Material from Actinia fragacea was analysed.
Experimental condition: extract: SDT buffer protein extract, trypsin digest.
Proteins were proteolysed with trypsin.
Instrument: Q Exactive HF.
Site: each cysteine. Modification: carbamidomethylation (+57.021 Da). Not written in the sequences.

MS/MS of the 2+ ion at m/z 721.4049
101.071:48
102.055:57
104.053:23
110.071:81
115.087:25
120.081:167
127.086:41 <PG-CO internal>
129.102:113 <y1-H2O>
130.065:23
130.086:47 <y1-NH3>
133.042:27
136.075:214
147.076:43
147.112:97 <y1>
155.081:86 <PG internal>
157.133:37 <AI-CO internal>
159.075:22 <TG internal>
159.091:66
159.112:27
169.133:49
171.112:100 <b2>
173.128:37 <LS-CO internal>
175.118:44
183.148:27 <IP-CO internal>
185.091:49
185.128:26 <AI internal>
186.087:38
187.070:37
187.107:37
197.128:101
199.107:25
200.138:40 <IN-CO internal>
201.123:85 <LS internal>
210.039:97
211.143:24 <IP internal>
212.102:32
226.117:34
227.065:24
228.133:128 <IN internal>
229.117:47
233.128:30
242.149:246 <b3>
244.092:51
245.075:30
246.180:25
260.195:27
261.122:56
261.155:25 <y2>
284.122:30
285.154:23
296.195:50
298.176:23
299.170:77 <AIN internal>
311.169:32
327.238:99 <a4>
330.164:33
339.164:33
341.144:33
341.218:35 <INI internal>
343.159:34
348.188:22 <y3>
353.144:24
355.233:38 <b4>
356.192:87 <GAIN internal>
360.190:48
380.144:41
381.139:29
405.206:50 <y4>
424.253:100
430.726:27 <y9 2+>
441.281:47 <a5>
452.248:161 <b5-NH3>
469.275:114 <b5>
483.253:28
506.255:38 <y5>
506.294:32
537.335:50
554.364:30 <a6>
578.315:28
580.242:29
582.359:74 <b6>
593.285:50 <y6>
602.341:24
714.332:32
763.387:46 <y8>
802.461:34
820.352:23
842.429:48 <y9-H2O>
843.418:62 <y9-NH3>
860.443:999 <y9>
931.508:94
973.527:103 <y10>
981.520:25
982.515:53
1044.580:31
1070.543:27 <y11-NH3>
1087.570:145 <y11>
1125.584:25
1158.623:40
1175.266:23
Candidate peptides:
#1 IGAINIPGLSTGSNK	99%
Share of listed intensity explained: 57% | Bond coverage: 12 of 14 | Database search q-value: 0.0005 | From protein: Dedicator of cytokinesis protein 7-like (LOC116301701, A0A6P8IJN2) | Observed mass: 1440.795 Da | Order not fixed by the main ion series: I1-G2, G8-L9